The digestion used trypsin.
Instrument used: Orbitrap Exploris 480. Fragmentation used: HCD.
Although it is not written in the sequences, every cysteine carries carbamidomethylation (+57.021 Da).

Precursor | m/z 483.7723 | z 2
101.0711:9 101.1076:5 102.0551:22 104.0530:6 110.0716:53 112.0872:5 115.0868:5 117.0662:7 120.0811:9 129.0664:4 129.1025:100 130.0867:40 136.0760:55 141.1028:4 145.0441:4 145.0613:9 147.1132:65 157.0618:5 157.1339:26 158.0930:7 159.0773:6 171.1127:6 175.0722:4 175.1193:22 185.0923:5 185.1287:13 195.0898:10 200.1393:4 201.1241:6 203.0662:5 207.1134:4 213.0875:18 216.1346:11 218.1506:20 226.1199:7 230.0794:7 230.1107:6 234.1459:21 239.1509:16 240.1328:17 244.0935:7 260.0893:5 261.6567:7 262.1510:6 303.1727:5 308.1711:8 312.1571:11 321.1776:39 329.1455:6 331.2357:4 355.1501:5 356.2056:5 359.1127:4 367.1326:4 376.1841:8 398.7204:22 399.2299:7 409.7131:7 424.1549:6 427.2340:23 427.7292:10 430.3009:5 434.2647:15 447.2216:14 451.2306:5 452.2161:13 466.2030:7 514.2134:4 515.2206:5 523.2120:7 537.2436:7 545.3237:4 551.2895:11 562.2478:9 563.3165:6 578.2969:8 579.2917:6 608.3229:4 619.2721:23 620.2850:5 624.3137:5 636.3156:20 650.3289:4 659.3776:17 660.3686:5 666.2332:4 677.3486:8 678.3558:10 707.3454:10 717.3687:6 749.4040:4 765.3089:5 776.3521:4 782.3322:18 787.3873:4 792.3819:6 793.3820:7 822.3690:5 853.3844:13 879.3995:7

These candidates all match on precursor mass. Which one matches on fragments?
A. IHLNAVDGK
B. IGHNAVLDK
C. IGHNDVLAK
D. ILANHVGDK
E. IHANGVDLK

C; IGHNDVLAK.

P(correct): 99%
Explained peaks:
y_1: 147.1132
y_2: 218.1506
y_3: 331.2357
y_4: 430.3009
y_5: 545.3237
y_6: 659.3776
y_7(2+): 398.7204
y_8(2+): 427.2340
b_2: 171.1127
b_3: 308.1711
b_5: 537.2436
b_6: 636.3156
b_7: 749.4040
y_1-H2O: 129.1025
y_1-NH3: 130.0867
y_2-H2O: 200.1393
y_2-NH3: 201.1241
b_6-NH3: 619.2721
internal NDV: 329.1455
internal HNDV: 466.2030
K immonium: 101.1076
H immonium: 110.0716